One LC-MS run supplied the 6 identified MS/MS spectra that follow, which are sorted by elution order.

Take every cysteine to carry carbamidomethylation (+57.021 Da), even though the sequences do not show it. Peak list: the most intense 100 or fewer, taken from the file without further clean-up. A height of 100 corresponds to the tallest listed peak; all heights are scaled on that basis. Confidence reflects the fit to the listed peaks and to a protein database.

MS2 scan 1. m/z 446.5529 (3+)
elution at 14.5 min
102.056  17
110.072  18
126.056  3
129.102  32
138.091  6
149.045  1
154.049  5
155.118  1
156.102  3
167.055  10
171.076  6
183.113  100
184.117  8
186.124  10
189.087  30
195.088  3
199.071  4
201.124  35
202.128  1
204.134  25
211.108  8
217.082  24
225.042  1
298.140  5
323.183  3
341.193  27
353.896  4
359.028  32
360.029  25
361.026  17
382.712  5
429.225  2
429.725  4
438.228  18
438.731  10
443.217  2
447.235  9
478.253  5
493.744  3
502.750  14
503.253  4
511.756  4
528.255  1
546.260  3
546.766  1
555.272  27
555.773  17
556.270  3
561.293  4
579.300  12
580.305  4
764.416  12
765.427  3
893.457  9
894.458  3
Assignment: EVSEEGKTHHGK, probability 0.99
Monoisotopic mass: 1336.6371 Da
Bond coverage: 8 of 11
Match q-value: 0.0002
Protein match: Aquaporin PIP2-7 (PIP2-7, P93004)
Residues: 4-15
Precursor neutral mass: 1336.637 Da
Stretches of unproven order: E1-V2, G6-K7, G11-K12
Annotated peaks: 204.13 -> y2+, 341.19 -> y3+, 478.25 -> y4+, 579.30 -> y5+, 764.42 -> y7+, 382.71 -> y7++, 893.46 -> y8+, 511.76 -> y9++, 555.27 -> y10++, 129.10 -> y1-H2O+, 186.12 -> y2-H2O+, 323.18 -> y3-H2O+, 561.29 -> y5-H2O+, 438.23 -> y8-H2O++, 502.75 -> y9-H2O++, 546.26 -> y10-H2O++, 211.11 -> b2-H2O+, 298.14 -> b3-H2O+, 102.06 -> a1+, 201.12 -> a2+, 189.09 -> internal-SE-CO, 195.09 -> internal-HG, 199.07 -> internal-SE-H2O, 217.08 -> internal-SE, 110.07 -> H immonium, 202.13 -> a2+ isotope, 438.73 -> y8-H2O++ isotope, 503.25 -> y9-H2O++ isotope, 546.77 -> y10-H2O++ isotope, 555.77 -> y10++ isotope, 556.27 -> y10++ 2nd isotope, 580.31 -> y5+ isotope, 894.46 -> y8+ isotope

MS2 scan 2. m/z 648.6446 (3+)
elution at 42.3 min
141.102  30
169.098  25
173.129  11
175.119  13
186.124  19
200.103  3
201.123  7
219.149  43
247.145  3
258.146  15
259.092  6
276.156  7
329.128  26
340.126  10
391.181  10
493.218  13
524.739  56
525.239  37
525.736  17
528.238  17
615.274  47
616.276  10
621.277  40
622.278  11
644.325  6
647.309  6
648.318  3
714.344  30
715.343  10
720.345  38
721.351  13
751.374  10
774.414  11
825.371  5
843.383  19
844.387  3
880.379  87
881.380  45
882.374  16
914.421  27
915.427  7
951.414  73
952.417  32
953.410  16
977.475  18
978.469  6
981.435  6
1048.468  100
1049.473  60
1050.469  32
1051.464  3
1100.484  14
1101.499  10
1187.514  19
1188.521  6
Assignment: GKSLEELSGEAEVSHDEK, probability 0.99
Monoisotopic mass: 1942.9120 Da
Bond coverage: 12 of 17
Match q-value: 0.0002
Precursor neutral mass: 1942.912 Da
Stretches of unproven order: G1-K2, S3-E5, G9-E10, E17-K18
Annotated peaks: 276.16 -> y2+, 391.18 -> y3+, 528.24 -> y4+, 615.27 -> y5+, 714.34 -> y6+, 843.38 -> y7+, 914.42 -> y8+, 1100.48 -> y10+, 1187.51 -> y11+, 186.12 -> b2+, 258.15 -> b5++, 644.33 -> b6+, 825.37 -> y7-H2O+, 169.10 -> b2-NH3+, 340.13 -> internal-SHD, 616.28 -> y5+ isotope, 715.34 -> y6+ isotope, 844.39 -> y7+ isotope, 915.43 -> y8+ isotope, 1188.52 -> y11+ isotope

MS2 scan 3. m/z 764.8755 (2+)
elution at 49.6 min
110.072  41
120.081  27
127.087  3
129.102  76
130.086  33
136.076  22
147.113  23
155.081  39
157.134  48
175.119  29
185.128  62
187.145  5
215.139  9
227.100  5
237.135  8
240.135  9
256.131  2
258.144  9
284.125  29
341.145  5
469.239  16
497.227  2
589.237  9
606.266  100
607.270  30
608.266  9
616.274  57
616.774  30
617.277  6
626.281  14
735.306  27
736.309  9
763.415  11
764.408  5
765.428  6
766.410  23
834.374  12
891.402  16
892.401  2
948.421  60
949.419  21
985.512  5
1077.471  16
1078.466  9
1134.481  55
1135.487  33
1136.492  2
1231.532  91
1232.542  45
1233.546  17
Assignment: ALLPGEGGVEPCSSR, probability 0.99
Monoisotopic mass: 1527.7351 Da
Bond coverage: 10 of 14
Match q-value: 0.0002
Protein match: Protein NRT1/ PTR FAMILY 5.16 (NPF5.16, Q9SK96)
Residues: 301-315
Precursor neutral mass: 1527.736 Da
Stretches of unproven order: A1-L2, P11-S14
Annotated peaks: 175.12 -> y1+, 606.27 -> y5+, 735.31 -> y6+, 834.37 -> y7+, 891.40 -> y8+, 948.42 -> y9+, 1077.47 -> y10+, 1134.48 -> y11+, 1231.53 -> y12+, 616.27 -> y12++, 185.13 -> b2+, 589.24 -> y5-NH3+, 157.13 -> a2+, 127.09 -> internal-PG-CO, 155.08 -> internal-PG, 227.10 -> internal-EP, 284.13 -> internal-PGE, 341.15 -> internal-PGEG, 607.27 -> y5+ isotope, 616.77 -> y12++ isotope, 617.28 -> y12++ 2nd isotope, 736.31 -> y6+ isotope, 892.40 -> y8+ isotope, 949.42 -> y9+ isotope, 1078.47 -> y10+ isotope, 1135.49 -> y11+ isotope, 1136.49 -> y11+ 2nd isotope, 1232.54 -> y12+ isotope, 1233.55 -> y12+ 2nd isotope

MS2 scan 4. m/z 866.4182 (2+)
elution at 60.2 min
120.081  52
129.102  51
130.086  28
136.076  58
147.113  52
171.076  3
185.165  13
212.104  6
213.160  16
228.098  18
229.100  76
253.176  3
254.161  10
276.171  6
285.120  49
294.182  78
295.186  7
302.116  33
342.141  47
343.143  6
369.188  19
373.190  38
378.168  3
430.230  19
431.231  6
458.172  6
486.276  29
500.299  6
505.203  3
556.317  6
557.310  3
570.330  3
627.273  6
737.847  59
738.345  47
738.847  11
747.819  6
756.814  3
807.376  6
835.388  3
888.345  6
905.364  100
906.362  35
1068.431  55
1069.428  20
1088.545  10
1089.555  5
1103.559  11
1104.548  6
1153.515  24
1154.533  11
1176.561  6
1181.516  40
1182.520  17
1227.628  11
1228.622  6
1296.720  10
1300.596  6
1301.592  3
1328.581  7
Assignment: [+42.0106]-AGGGGYGGASGKVDYVFK, probability 0.99
Monoisotopic mass: 1730.8264 Da
Bond coverage: 8 of 17
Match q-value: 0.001
Precursor neutral mass: 1730.822 Da
Stretches of unproven order: A1-G2, G7-D14, Y15-V16
Annotated peaks: 147.11 -> y1+, 294.18 -> y2+, 556.32 -> y4+, 1227.63 -> y12+, 171.08 -> b2+, 228.10 -> b3+, 285.12 -> b4+, 342.14 -> b5+, 505.20 -> b6+, 129.10 -> y1-H2O+, 130.09 -> y1-NH3+, 276.17 -> y2-H2O+, 378.17 -> internal-VDY, 120.08 -> F immonium, 136.08 -> Y immonium, 295.19 -> y2+ isotope, 343.14 -> b5+ isotope, 1228.62 -> y12+ isotope

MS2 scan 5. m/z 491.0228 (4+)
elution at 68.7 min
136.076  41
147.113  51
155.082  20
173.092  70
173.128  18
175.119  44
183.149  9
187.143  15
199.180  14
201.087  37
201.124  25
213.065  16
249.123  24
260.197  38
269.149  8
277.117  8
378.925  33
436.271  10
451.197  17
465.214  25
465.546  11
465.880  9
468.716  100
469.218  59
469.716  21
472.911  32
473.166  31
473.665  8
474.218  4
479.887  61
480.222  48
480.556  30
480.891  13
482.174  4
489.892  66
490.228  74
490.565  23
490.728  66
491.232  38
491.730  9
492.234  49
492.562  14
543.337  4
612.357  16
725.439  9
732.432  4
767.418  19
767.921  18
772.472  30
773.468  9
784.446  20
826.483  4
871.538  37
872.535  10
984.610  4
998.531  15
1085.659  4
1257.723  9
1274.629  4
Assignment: AEVKFEGDTLVNRIELK, probability 0.99
Monoisotopic mass: 1960.0629 Da
Bond coverage: 9 of 16
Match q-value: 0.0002
Protein match: Green fluorescent protein (GFP, P42212)
Residues: 110-126
Precursor neutral mass: 1960.062 Da
Stretches of unproven order: A1-E2, V3-K4, F5-E6, G7-D8, N12-E15
Annotated peaks: 147.11 -> y1+, 260.20 -> y2+, 772.47 -> y6+, 871.54 -> y7+, 436.27 -> y7++, 984.61 -> y8+, 1085.66 -> y9+, 543.34 -> y9++, 1257.72 -> y11+, 767.42 -> y13++, 201.09 -> b2+, 173.09 -> a2+, 767.92 -> y13++ isotope, 872.54 -> y7+ isotope

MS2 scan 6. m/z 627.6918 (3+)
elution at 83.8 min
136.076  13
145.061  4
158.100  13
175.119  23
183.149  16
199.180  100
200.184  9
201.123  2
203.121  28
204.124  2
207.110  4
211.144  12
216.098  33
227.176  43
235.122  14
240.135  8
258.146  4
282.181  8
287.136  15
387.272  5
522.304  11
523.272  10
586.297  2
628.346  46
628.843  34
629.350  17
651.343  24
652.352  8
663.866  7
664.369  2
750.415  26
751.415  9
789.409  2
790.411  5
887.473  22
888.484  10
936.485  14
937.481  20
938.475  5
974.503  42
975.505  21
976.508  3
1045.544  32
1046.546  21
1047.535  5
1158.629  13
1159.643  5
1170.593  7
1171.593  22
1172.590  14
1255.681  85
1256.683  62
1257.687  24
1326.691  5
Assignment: IILSGAAPLASHVESFLR, probability 0.99
Monoisotopic mass: 1880.0520 Da
Bond coverage: 11 of 17
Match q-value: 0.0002
Precursor neutral mass: 1880.054 Da
Stretches of unproven order: L3-A6, S15-L17
Annotated peaks: 175.12 -> y1+, 522.30 -> y4+, 651.34 -> y5+, 750.42 -> y6+, 887.47 -> y7+, 974.50 -> y8+, 1045.54 -> y9+, 523.27 -> y9++, 1158.63 -> y10+, 1255.68 -> y11+, 663.87 -> y12++, 227.18 -> b2+, 199.18 -> a2+, 145.06 -> internal-SG, 183.15 -> internal-PL-CO, 201.12 -> internal-LS, 211.14 -> internal-PL, 216.10 -> internal-SGA, 240.14 -> internal-AAP, 258.15 -> internal-LSG, 282.18 -> internal-APL, 287.14 -> internal-SGAA, 200.18 -> a2+ isotope, 664.37 -> y12++ isotope, 751.42 -> y6+ isotope, 888.48 -> y7+ isotope, 975.51 -> y8+ isotope, 976.51 -> y8+ 2nd isotope, 1046.55 -> y9+ isotope, 1256.68 -> y11+ isotope, 1257.69 -> y11+ 2nd isotope

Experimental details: Organism(s): Arabidopsis thaliana. Sample details: strain: Col-0; material: roots; treatment: naphthyl acetic acid; dose: 5 µM; time: 3 days after treatment (17 days growth); medium: 0.3x Murashige and Skoog, 1% sucrose, liquid; extract: anti-GFP co-immunoprecipitation of crosslinked microsomes. The protease used was trypsin. The experiment used Q Exactive as its mass spectrometer.